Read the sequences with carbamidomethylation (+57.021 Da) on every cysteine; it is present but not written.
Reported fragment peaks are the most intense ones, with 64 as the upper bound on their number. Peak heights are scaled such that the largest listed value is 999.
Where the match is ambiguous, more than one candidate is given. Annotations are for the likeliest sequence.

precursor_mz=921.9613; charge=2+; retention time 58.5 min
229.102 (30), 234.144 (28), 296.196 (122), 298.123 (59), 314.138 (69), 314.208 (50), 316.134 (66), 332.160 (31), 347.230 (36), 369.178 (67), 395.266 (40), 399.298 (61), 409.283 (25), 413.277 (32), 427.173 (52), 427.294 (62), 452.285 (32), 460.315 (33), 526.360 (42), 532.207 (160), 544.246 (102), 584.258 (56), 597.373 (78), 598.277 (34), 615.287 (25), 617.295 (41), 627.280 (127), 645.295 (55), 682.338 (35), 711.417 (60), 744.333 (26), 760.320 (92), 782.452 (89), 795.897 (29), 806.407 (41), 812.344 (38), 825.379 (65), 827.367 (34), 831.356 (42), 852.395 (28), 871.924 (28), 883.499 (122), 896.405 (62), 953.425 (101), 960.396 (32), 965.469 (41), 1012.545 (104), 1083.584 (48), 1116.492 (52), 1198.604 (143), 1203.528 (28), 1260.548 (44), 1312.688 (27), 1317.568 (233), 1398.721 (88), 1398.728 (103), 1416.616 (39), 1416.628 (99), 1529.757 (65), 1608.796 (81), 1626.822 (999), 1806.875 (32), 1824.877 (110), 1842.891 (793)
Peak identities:
  234.144 y(2) +SK
  347.230 y(3) +L
  460.315 y(4) +L
  597.373 y(5) +H
  711.417 y(6) +N
  782.452 y(7) +A
  883.499 y(8) +T
  1012.545 y(9) +E
  1083.584 y(10) +A
  1198.604 y(11) +D
  1398.721 y(13) +SI
  1529.757 y(14) +M
  1626.822 y(15) +P
  314.138 b(3) +TDP
  532.207 b(5) +MS
  645.295 b(6) +I
  760.320 b(7) +D
  831.356 b(8) +A
  960.396 b(9) +E
  1608.796 y(15)-H2O
  627.280 b(6)-H2O
  617.295 a(6)
  1842.891 p
  229.102 internal PM
  296.196 internal LLS-H2O
  298.123 internal PMS-H2O
  314.208 internal LLS
  316.134 internal PMS
  544.246 internal PMSID
Top candidate: TDPMSIDAETANHLLSK - high, 90%
Mods: none; Chemical formula: C77H127N21O29S; Precursor error: +13.6 ppm; Precursor neutral mass: 1841.908 Da; Stretches of unproven order: T1-D2, S16-K17

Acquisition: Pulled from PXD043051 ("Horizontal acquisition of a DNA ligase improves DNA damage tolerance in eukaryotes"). The sample was prepared from Adineta vaga. The digesting enzyme was trypsin. Source instrument: timsTOF Pro.